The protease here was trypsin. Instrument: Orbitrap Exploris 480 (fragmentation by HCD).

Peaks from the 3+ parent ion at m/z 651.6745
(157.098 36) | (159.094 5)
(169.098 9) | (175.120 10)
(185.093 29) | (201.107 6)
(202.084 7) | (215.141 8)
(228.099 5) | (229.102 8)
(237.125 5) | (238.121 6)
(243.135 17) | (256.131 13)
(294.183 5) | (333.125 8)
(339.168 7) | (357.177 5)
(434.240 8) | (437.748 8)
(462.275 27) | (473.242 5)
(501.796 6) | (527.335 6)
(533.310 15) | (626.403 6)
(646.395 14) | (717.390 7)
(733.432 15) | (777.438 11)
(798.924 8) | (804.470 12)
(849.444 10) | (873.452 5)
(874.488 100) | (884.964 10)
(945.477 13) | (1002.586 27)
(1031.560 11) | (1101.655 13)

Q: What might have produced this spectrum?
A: SPATYSNMVKPMIVASTR [99%]

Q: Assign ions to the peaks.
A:
874.488 y8+
157.098 a2+
185.093 b2+
1002.586 y9+
533.310 y5+
646.395 y6+
1101.655 y10+
256.131 b3+
777.438 y7+
884.964 y16++
175.120 y1+
849.444 y15++
169.098 int PA
333.125 int SNM
434.240 y4+
229.102 int PM
798.924 y14++
437.748 y8++
717.390 y13++
202.084 int SN
339.168 b4-H2O+
238.121 b3-H2O+
201.107 int PM-CO
501.796 y9++
357.177 b4+

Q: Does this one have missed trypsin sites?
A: Missed cleavages: none.

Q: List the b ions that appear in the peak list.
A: b2, b3 and b4.

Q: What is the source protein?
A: Serine protease nudel (692672, A0A8R2C6P3), residues 1603 to 1620; number of other genes with the same peptide: 1.

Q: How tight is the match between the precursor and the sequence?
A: From the calculated m/z, 651.6693, an error of +8.0 ppm follows.